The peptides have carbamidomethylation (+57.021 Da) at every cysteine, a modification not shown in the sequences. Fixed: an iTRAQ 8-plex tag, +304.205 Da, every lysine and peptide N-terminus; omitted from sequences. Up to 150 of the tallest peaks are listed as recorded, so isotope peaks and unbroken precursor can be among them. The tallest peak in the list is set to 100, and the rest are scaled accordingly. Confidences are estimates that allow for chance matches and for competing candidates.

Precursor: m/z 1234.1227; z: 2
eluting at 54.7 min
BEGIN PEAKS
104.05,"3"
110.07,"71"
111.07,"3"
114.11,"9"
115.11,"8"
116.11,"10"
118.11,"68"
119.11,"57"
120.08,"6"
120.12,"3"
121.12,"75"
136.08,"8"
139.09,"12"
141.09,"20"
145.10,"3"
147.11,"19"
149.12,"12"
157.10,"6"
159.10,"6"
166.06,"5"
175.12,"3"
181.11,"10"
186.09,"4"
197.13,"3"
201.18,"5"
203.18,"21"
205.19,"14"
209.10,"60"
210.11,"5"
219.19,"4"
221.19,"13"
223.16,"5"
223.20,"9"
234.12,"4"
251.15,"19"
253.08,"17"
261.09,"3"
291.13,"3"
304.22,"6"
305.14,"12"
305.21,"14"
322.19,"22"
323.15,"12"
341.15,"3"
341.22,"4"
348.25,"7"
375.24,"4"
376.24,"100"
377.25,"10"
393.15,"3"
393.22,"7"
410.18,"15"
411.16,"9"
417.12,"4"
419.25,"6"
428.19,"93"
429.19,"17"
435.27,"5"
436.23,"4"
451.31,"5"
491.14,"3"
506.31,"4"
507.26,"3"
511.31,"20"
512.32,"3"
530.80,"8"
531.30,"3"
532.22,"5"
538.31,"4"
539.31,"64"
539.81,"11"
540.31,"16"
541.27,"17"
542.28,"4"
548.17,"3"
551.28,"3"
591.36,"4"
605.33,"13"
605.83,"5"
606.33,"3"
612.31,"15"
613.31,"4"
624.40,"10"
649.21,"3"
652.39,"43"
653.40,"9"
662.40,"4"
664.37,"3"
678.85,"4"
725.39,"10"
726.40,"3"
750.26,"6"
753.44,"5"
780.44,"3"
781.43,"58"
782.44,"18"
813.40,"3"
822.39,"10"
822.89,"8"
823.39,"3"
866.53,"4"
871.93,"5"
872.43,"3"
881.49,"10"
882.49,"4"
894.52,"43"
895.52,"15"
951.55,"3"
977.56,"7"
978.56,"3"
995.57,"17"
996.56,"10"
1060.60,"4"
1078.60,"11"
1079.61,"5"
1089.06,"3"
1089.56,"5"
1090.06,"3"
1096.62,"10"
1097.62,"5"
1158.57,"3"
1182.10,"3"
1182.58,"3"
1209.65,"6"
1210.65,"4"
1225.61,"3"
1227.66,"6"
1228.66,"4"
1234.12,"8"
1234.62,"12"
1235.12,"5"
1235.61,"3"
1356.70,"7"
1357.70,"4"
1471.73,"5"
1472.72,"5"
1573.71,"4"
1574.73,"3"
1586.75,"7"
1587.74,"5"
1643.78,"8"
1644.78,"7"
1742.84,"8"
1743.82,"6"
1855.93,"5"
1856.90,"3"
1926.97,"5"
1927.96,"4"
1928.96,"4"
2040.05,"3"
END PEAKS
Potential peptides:
1. AYIEITTMEDDGVLAIHANS (0.99)
Modifications: only the fixed ones; Elemental formula: C100[13C]7H171N26[15N]O37S; Mass error: +2.2 ppm; Explained intensity: 70%; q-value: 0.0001; Precursor neutral mass: 2466.231 Da
Peak annotations: [(291.13, "y3+"), (428.19, "y4+"), (541.27, "y5+"), (612.31, "y6+"), (725.39, "y7+"), (881.49, "y9+"), (1573.71, "y15+"), (539.31, "b2+"), (652.39, "b3+"), (781.43, "b4+"), (894.52, "b5+"), (995.57, "b6+"), (1096.62, "b7+"), (1227.66, "b8+"), (1356.70, "b9+"), (1471.73, "b10+"), (1586.75, "b11+"), (1643.78, "b12+"), (1742.84, "b13+"), (1855.93, "b14+"), (1926.97, "b15+"), (2040.05, "b16+"), (1089.06, "b17++"), (410.18, "y4-H2O+"), (411.16, "y4-NH3+"), (977.56, "b6-H2O+"), (1078.60, "b7-H2O+"), (1209.65, "b8-H2O+"), (511.31, "a2+"), (624.40, "a3+"), (753.44, "a4+"), (866.53, "a5+"), (1225.61, "precursor-NH3++"), (1234.12, "precursor++"), (157.10, "internal GV"), (181.11, "internal HA-CO"), (186.09, "internal AN"), (209.10, "internal HA"), (223.16, "internal IH-CO"), (251.15, "internal IH"), (261.09, "internal ME"), (322.19, "internal AIH"), (323.15, "internal HAN"), (341.22, "internal GVLA"), (393.22, "internal AIHA"), (417.12, "internal EDDG"), (435.27, "internal LAIH"), (436.23, "internal IHAN"), (491.14, "internal MEDD"), (104.05, "imm. M"), (110.07, "imm. H"), (136.08, "imm. Y"), (114.11, "tag reporter"), (115.11, "tag reporter"), (116.11, "tag reporter"), (118.11, "tag reporter"), (119.11, "tag reporter"), (120.12, "tag reporter"), (121.12, "tag reporter"), (111.07, "imm. H iso1"), (210.11, "internal HA iso1"), (429.19, "y4+ iso1"), (512.32, "a2+ iso1"), (540.31, "b2+ iso1"), (542.28, "y5+ iso1"), (613.31, "y6+ iso1"), (653.40, "b3+ iso1"), (726.40, "y7+ iso1"), (782.44, "b4+ iso1"), (882.49, "y9+ iso1"), (895.52, "b5+ iso1"), (978.56, "b6-H2O+ iso1"), (1079.61, "b7-H2O+ iso1"), (1089.56, "b17++ iso1"), (1090.06, "b17++ iso2"), (1097.62, "b7+ iso1"), (1210.65, "b8-H2O+ iso1"), (1228.66, "b8+ iso1"), (1234.62, "precursor++ iso1"), (1235.12, "precursor++ iso2"), (1235.61, "precursor++ iso3"), (1357.70, "b9+ iso1"), (1574.73, "y15+ iso1"), (1587.74, "b11+ iso1"), (1644.78, "b12+ iso1"), (1927.96, "b15+ iso1"), (1928.96, "b15+ iso2")]

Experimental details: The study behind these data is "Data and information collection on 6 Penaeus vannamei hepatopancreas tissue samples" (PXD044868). Biological source: Penaeus vannamei. Conditions of this sample: material: hepatopancreas; treatment: white spot syndrome virus infection; time: 12 h post infection. Proteins were proteolysed with trypsin. MS/MS acquired on Q Exactive HF.